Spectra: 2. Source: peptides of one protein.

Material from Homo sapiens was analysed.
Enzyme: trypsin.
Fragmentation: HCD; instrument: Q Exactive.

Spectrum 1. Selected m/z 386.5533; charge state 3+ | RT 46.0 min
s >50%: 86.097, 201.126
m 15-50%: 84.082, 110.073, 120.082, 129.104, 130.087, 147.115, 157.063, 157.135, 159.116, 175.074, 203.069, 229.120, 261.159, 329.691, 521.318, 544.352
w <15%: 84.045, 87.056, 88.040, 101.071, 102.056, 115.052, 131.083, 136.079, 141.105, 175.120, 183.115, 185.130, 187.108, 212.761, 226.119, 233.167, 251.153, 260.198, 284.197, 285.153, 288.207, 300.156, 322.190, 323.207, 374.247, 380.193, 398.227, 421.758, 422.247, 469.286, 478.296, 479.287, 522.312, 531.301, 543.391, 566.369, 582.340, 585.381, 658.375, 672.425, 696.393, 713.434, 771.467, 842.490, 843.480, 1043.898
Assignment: SDLALHFLNK (prob. 0.99)
Marked peaks: 147.115 (y1), 261.159 (y2), 131.083 (y2++), 374.247 (y3), 521.318 (y4), 658.375 (y5), 329.691 (y5++), 771.467 (y6), 421.758 (y7++), 478.296 (y8++), 203.069 (b2), 129.104 (y1-H2O), 130.087 (y1-NH3), 175.074 (a2), 322.190 (int. ALH), 84.082 (imm. K-NH3), 86.097 (imm. L/I), 87.056 (imm. N), 88.040 (imm. D), 110.073 (imm. H), 120.082 (imm. F)

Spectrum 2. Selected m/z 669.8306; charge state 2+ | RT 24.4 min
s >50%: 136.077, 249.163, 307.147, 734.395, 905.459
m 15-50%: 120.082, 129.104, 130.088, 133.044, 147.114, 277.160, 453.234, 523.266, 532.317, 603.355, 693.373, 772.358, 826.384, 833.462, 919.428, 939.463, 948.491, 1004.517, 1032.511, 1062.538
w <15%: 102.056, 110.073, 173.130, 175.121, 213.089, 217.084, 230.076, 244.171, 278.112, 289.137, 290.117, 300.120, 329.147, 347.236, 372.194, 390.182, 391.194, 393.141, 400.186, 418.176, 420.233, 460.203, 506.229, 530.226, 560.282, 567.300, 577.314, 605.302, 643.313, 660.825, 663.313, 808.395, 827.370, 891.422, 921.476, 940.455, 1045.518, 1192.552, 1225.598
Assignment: EREDIEFIC(cam)K (prob. 0.99)
Marked peaks: 147.114 (y1), 307.147 (y2), 420.233 (y3), 567.300 (y4), 605.302 (y9++), 530.226 (b4), 643.313 (b5), 772.358 (b6), 919.428 (b7), 1032.511 (b8), 1192.552 (b9), 129.104 (y1-H2O), 130.088 (y1-NH3), 289.137 (y2-H2O), 290.117 (y2-NH3), 102.056 (a1), 1004.517 (a8), 660.825 (precursor-H2O++), 120.082 (imm. F), 133.044 (imm. C(cam))

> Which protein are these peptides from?
T-complex protein 1 subunit delta (CCT4, P50991).

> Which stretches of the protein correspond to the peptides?
SDLALHFLNK (310-319), EREDIEFICK (329-338).

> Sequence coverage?
20 of 539 amino acid residues (4%).